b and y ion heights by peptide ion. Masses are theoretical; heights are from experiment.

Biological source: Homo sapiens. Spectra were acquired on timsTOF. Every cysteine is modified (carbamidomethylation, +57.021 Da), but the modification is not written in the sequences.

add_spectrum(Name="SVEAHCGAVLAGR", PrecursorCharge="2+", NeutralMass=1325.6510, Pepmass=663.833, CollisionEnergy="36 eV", peaks=[(316.150, 53, "b3"), (515.330, 100, "y5"), (524.246, 47, "b5"), (643.389, 70, "y7"), (803.419, 57, "y8"), (812.336, 47, "b8"), (911.404, 33, "b9"), (940.478, 16, "y9"), (1011.515, 48, "y10"), (1140.558, 32, "y11")])

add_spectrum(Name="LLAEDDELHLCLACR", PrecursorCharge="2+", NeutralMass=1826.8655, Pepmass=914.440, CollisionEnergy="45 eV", peaks=[(335.150, 23, "y2"), (406.187, 35, "y3"), (519.271, 26, "y4"), (657.309, 25, "b6"), (679.301, 100, "y5"), (786.352, 5, "b7"), (792.385, 15, "y6"), (899.436, 13, "b8"), (929.444, 50, "y7"), (1036.495, 36, "b9"), (1042.528, 34, "y8"), (1286.598, 12, "y10")])

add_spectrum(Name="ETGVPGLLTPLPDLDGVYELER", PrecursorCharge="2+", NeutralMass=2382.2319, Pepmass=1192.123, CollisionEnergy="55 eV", peaks=[(288.119, 37, "b3"), (304.162, 69, "y2"), (387.187, 58, "b4"), (417.246, 48, "y3"), (541.262, 58, "b6"), (546.288, 55, "y4"), (654.346, 69, "b7"), (767.430, 100, "b8"), (865.441, 18, "y7"), (868.477, 61, "b9"), (965.530, 54, "b10"), (1078.614, 33, "b11"), (1093.552, 35, "y9"), (1305.632, 70, "y11"), (1515.769, 24, "y13")])

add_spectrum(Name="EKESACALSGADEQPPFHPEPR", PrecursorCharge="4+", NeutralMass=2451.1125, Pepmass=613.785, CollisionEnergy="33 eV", peaks=[(272.172, 66, "y2"), (388.666, 95, "b7^2+"), (445.208, 61, "b8^2+"), (474.219, 83, "b4"), (488.754, 75, "y8^2+"), (498.267, 71, "y4"), (552.783, 100, "y9^2+"), (635.326, 74, "y5"), (674.818, 56, "y11^2+"), (705.287, 81, "b6"), (738.817, 50, "b14^2+"), (738.847, 72, "y13^2+"), (776.324, 53, "b7"), (782.363, 83, "y14^2+"), (782.394, 48, "y6"), (787.344, 82, "b15^2+"), (874.424, 78, "y16^2+"), (879.447, 60, "y7"), (889.408, 9, "b8"), (976.440, 41, "b9"), (976.500, 44, "y8"), (1104.558, 78, "y9")])

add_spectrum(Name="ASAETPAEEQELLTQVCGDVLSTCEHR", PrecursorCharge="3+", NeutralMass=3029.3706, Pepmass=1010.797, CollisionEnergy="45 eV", peaks=[(359.156, 30, "b4"), (441.220, 71, "y3"), (460.204, 100, "b5"), (601.251, 37, "y4"), (628.294, 15, "b7"), (667.285, 59, "y11^2+"), (702.299, 37, "y5"), (757.336, 48, "b8"), (780.848, 32, "y13^2+"), (789.331, 56, "y6"), (831.372, 58, "y14^2+"), (886.379, 32, "b9"), (887.914, 62, "y15^2+"), (902.415, 32, "y7"), (944.456, 27, "y16^2+"), (1001.483, 37, "y8"), (1008.977, 49, "y17^2+"), (1116.510, 35, "y9"), (1137.528, 24, "y19^2+"), (1173.532, 22, "y10"), (1202.049, 54, "y20^2+"), (1286.094, 40, "y22^2+"), (1333.562, 25, "y11"), (1336.618, 34, "y23^2+")])

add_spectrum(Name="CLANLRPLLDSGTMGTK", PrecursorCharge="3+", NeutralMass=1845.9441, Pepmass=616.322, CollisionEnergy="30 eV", peaks=[(274.122, 49, "b2"), (345.159, 42, "b3"), (436.222, 54, "y4"), (572.286, 40, "b5"), (594.292, 21, "y6"), (681.324, 42, "y7"), (694.882, 75, "y13^2+"), (728.387, 57, "b6"), (751.903, 100, "y14^2+"), (787.422, 59, "y15^2+"), (796.351, 56, "y8"), (843.964, 40, "y16^2+"), (909.435, 35, "y9"), (938.524, 19, "b8")])

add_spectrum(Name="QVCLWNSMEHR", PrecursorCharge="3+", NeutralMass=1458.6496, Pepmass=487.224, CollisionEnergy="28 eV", peaks=[(312.178, 20, "y2"), (387.172, 58, "y6^2+"), (388.165, 73, "b3"), (441.220, 87, "y3"), (480.211, 54, "y7^2+"), (536.753, 65, "y8^2+"), (572.261, 54, "y4"), (659.293, 54, "y5"), (773.336, 100, "y6"), (959.415, 39, "y7"), (1072.499, 58, "y8")])

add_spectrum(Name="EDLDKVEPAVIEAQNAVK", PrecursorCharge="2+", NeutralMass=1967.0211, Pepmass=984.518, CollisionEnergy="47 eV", peaks=[(246.181, 58, "y2"), (473.188, 100, "b4"), (559.320, 57, "y5"), (601.283, 57, "b5"), (630.357, 61, "y6"), (700.351, 46, "b6"), (829.394, 66, "b7"), (872.484, 7, "y8"), (971.552, 59, "y9"), (997.484, 17, "b9"), (1042.589, 45, "y10"), (1096.552, 57, "b10"), (1139.642, 37, "y11"), (1268.684, 26, "y12")])